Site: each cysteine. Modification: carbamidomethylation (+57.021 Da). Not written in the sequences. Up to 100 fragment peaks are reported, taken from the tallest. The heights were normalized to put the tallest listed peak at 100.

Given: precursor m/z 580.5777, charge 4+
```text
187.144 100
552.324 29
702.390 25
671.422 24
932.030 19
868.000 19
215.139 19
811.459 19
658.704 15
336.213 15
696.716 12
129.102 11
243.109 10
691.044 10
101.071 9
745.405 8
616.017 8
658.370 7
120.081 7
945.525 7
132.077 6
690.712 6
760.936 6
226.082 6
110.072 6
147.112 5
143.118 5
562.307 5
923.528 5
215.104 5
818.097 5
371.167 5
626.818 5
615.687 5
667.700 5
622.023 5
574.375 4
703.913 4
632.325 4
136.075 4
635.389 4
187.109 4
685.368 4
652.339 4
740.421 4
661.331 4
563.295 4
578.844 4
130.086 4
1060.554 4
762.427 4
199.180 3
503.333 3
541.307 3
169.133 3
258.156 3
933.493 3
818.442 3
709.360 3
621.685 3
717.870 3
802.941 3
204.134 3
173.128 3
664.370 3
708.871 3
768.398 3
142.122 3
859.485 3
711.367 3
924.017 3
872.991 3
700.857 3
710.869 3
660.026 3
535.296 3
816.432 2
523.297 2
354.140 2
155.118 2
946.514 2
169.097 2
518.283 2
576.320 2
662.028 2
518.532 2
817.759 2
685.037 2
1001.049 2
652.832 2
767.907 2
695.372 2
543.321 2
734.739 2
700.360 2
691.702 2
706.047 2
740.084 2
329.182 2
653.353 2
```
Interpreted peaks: 147.112 = y1 +K, 503.333 = y4 +LRS, 671.422 = y6 +PA, 336.213 = y6^2, 578.844 = y10^2, 635.389 = y11^2 +I, 703.913 = y12^2 +H, 760.936 = y13^2 +N, 811.459 = y14^2 +T, 541.307 = y14^3, 868.000 = y15^2 +L, 932.030 = y16^2 +Q, 621.685 = y16^3, 664.370 = y17^3 +Q, 702.390 = y18^3 +N, 740.084 = y19^3 +L, 215.139 = b2 +TL, 329.182 = b3 +N, 768.398 = b13^2, 129.102 = y1-H2O, 130.086 = y1-NH3, 802.941 = y14-NH3^2, 859.485 = y15-NH3^2, 923.528 = y16-NH3^2, 816.432 = b14-NH3^2, 187.144 = a2, 576.320 = precursor-NH3^4, 169.097 = internal-PA, 243.109 = internal-NQ, 371.167 = internal-NQQ, 101.071 = Q immonium, 110.072 = H immonium, 622.023 = y16^3 iso1, 740.421 = y19^3 iso1
Proposed peptide: TLNQQLTNHIRESLPALRSK
Confidence: 0.99
PTMs: none | Formula: C99H171N33O31 | Matched intensity: 55% | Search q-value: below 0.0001 | Source protein: Dynamin-2 (DNM2, P50570) | Position in protein: 280-299 | Species: Homo sapiens | Neutral mass: 2318.282 Da

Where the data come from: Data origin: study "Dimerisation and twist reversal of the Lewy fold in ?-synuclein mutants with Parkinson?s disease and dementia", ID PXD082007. Organism: Homo sapiens. Peptides were generated by digestion with trypsin. Peptide fragmentation: HCD.